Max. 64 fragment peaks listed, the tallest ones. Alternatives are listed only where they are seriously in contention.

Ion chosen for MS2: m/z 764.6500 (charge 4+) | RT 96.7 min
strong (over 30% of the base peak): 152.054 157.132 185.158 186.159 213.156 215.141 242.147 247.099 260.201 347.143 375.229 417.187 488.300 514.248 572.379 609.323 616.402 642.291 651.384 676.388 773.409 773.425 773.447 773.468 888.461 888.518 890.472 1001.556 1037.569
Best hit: LVSGEKEFFAQM[Oxidation]VVDAVSTLDPSTLDLK [highly likely]
Modified residues: oxidation on M12
Calculated monoisotopic mass: 3054.5471 Da
Backbone bonds with an ion: 9 of 27
Source protein: T-complex protein 1 subunit eta (CHLRE_01g026550v5, A0A2K3E6E9)
Protein positions: 171-198
Protein's organism: Chlamydomonas reinhardtii
Observed mass: 3054.571 Da
Stretches of unproven order: L1-V2, S3-F8, F9-T19, S23-T24, L27-K28
Marked peaks:
b2	213.156
y2	260.201
internal AQM[Oxidation]	347.143
y3	375.229
y4	488.300
y6	676.388
y7	773.447
y8	888.461
b8	890.472
y9	1001.556

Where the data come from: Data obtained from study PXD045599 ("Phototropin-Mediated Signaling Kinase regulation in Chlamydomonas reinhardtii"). This one is from Chlamydomonas reinhardtii. Digestion enzyme: trypsin. Instrument | TripleTOF 5600.